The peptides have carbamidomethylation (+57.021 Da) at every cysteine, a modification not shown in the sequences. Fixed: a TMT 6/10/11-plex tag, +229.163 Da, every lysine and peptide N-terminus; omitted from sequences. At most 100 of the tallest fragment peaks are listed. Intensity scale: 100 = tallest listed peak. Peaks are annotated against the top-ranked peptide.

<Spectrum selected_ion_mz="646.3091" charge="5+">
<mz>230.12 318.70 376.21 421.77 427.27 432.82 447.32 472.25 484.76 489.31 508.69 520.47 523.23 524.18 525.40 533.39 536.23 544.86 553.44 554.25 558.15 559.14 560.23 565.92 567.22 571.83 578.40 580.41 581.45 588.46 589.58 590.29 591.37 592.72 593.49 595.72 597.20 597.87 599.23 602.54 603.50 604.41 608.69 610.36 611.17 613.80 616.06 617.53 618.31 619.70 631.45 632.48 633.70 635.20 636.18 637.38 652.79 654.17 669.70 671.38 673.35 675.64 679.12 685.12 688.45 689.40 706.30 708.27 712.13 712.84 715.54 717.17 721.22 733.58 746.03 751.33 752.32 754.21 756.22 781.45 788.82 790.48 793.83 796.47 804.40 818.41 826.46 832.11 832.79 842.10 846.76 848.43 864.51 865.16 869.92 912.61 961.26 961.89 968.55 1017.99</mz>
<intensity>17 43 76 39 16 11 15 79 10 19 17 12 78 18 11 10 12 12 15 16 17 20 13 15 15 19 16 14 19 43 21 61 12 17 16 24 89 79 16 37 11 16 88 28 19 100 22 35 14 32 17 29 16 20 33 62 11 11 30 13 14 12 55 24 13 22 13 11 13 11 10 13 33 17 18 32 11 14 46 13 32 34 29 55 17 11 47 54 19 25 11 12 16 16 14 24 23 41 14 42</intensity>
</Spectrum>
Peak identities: 376.21 is y(1) +K, 523.23 is y(2) +M[+15.9949], 636.18 is y(3) +I, 751.33 is y(4) +D, 864.51 is y(5) +L, 721.22 is y(15) 3+, 472.25 is b(2) +EL, 635.20 is b(3) +Y, 706.30 is b(4) +A, 961.89 is b(13) 2+, 1017.99 is b(14) 2+ +I, 848.43 is b(12)-H3PO4 2+, 524.18 is y(2) isotope, 752.32 is y(4) isotope
Hits:
1. ELYAM[+15.9949]DVNRES[+79.9663]CQISQNLDIM[+15.9949]K | high, 95%
2. ELYAM[+15.9949]DVNRESCQIS[+79.9663]QNLDIM[+15.9949]K | very low, 5%
Explained intensity: 19%
Bond coverage: 11 of 21
Source protein: Cordon-bleu protein-like 1 (COBLL1, Q53SF7)
Protein positions: 212-233
Order not shown by the fragments: E1-L2, M5-V7, N8-Q13, S15-N17

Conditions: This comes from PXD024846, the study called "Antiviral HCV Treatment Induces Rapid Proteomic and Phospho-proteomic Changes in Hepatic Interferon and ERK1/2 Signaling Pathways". Source species: Homo sapiens. Sample details: material: liver biopsy; clinical group: chronic hepatitis C virus infection; treatment: before and after direct-acting antiviral therapy mixed in TMT plex. What were the spectra measured on? Orbitrap Fusion. Fragments were measured at unit resolution, so match them within 0.5 m/z.